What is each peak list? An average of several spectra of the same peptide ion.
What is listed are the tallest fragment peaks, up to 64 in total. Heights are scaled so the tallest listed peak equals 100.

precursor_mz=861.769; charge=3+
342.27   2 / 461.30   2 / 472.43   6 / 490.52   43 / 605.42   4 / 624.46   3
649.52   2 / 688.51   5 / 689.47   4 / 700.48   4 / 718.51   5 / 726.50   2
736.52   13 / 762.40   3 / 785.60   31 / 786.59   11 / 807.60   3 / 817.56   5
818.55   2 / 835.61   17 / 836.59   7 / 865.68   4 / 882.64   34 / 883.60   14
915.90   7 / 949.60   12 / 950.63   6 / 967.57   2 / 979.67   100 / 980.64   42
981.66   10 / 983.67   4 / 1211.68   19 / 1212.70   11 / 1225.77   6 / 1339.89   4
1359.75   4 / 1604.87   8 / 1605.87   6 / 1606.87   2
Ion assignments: 472.43 y4, 688.51 y6 +SE, 785.60 y7 +P, 882.64 y8 +P, 979.67 y9 +P, 490.52 y9^2, 1225.77 y11 +MD, 736.52 b7, 835.61 b8 +V, 949.60 b9 +N, 1211.68 b11 +FD, 1604.87 b14 +FMD, 865.68 y8-NH3, 605.42 b6-H2O, 718.51 b7-H2O, 817.56 b8-H2O, 807.60 a8, 786.59 y7 isotope, 818.55 b8-H2O isotope, 836.59 b8 isotope, 883.60 y8 isotope, 950.63 b9 isotope, 980.64 y9 isotope, 1212.70 b11 isotope, 1605.87 b14 isotope
Leading candidate: SLGIHDLVNFDFMDPPPSEALLR [confident, 99%]
PTMs: none | Matched intensity: 88% | Backbone bonds with an ion: 10 of 22 | Residues the ladder does not order: S1-L7, F10-D11, M13-D14, S18-E19, A20-R23

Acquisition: The sample was sourced from Zea mays. The data were collected using HCD fragmentation. MS2 resolution: low (0.5 m/z tolerance).